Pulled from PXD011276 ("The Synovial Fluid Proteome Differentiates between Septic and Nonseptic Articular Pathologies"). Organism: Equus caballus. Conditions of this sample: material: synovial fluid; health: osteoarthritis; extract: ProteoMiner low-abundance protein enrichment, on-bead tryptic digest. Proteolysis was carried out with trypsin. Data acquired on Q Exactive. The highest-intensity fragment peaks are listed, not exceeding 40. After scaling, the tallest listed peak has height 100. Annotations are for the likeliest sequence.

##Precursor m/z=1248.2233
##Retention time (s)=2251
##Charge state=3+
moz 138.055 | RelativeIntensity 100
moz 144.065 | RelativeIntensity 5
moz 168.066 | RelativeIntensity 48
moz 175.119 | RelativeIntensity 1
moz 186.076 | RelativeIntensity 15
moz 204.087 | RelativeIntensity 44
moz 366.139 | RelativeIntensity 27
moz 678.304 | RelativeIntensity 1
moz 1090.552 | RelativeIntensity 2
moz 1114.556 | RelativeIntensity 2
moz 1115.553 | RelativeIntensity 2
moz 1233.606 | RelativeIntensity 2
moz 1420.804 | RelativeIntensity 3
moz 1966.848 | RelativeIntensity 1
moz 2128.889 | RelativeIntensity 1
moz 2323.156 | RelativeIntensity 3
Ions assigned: none made
Shortlist: not identified
Observed mass: 3741.648 Da